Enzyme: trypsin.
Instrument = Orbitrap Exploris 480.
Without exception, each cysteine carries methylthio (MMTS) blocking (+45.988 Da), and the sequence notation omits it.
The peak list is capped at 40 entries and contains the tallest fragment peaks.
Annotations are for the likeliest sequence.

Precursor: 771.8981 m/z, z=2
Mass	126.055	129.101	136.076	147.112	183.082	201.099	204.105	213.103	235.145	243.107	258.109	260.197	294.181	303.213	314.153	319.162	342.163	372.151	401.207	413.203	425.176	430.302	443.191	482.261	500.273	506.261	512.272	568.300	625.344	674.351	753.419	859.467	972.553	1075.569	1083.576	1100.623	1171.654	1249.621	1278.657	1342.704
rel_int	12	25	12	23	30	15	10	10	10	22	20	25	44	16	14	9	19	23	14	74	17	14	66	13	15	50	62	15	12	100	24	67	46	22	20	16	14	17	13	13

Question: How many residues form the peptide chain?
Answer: A total of 15 residues.

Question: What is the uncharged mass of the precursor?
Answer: 1541.782 Da, i.e. (m/z − 1.00728) × 2.

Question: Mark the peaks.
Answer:
129.101 y(1)-H2O
147.112 y(1)
243.107 AGN internal
258.109 b(3)
294.181 y(2)
372.151 b(4)
425.176 b(5)-H2O
443.191 b(5)
506.261 y(4)
674.351 y(6)
859.467 y(8)
972.553 y(9)
1083.576 y(10)-NH3
1100.623 y(10)
1171.654 y(11)
1249.621 b(13)
1342.704 y(13)

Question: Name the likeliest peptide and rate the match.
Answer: [+42.0106]-SAGNAQIGKPAPDFK [99%]

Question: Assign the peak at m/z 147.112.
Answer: m/z 147.112, ion y(1), the last residue (K), charge 1+.

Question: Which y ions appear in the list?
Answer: y1, y2, y4, y6, y8, y9, y10, y11 and y13.

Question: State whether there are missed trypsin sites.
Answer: It has none.

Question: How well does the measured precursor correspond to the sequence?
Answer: The error is -1.4 ppm, given a calculated m/z of 771.8992.